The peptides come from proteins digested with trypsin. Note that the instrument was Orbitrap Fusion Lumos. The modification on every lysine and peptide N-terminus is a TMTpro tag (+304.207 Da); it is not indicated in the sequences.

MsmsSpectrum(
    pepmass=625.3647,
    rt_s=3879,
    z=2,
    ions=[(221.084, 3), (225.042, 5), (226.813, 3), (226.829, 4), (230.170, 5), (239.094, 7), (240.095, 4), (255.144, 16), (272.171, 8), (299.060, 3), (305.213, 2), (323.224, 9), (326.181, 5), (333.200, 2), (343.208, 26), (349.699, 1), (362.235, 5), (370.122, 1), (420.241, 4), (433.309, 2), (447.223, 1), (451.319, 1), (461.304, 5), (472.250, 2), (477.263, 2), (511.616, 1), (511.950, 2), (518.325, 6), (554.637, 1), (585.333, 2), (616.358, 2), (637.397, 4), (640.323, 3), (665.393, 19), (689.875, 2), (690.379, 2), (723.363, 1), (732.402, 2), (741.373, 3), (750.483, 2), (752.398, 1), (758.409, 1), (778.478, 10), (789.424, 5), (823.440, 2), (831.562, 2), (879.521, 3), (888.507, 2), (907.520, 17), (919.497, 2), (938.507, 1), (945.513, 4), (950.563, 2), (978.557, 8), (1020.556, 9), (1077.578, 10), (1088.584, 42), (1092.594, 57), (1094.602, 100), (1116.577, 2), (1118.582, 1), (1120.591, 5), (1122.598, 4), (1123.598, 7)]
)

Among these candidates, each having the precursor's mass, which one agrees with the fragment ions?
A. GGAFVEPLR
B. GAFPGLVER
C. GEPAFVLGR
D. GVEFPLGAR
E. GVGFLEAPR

Choice E, GVGFLEAPR. Matches among the b and y ions: 2 for A, 2 for B, 2 for C, 4 for D and 13 for E.

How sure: 99%
Peak annotations:
m/z 272.171: y(2)
m/z 343.208: y(3)
m/z 472.250: y(4)
m/z 585.333: y(5)
m/z 732.402: y(6)
m/z 789.424: y(7)
m/z 362.235: b(1)
m/z 461.304: b(2)
m/z 518.325: b(3)
m/z 665.393: b(4)
m/z 778.478: b(5)
m/z 907.520: b(6)
m/z 978.557: b(7)
m/z 255.144: y(2)-NH3
m/z 326.181: y(3)-NH3
m/z 433.309: a(2)
m/z 637.397: a(4)
m/z 750.483: a(5)
m/z 879.521: a(6)
m/z 950.563: a(7)
m/z 616.358: precursor-H2O++
m/z 447.223: internal GFLE
m/z 305.213: cleaved tag